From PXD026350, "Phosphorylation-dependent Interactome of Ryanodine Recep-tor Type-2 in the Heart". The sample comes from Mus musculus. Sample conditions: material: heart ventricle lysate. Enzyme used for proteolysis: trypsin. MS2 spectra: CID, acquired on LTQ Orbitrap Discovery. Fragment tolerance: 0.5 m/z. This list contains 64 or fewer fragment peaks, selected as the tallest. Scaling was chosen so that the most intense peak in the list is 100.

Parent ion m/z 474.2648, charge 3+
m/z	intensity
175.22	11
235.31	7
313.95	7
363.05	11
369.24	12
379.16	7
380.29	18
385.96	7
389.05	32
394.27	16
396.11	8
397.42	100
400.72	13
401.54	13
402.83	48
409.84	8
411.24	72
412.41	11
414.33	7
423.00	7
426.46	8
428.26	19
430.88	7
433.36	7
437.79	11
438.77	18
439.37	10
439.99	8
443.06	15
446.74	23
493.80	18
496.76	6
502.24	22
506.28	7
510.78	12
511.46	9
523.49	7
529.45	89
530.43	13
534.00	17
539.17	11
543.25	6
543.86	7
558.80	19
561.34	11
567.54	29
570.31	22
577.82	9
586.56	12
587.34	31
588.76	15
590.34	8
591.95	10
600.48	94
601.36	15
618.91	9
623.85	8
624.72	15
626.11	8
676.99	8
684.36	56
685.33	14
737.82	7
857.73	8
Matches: {"[Carbamidomethyl]-RLENNHAQLLR": "65%", "RLE[Carbamidomethyl]NNHAQLLR": "5%"}
Positional isomers that this scan does not fully resolve.
Peak identities (first sequence):
- y1, 175.22
- y4, 529.45
- y5, 600.48
- y6++, 369.24
- y7++, 426.46
- b4, 570.31
- b5, 684.36
- b6++, 411.24
- b7++, 446.74
- b8++, 510.78
- b9++, 567.54
- b10++, 623.85
- b3-NH3, 439.37
- b7-H2O++, 437.79
- a3, 428.26
- y4 M+1, 530.43
- y5 M+1, 601.36
- b5 M+1, 685.33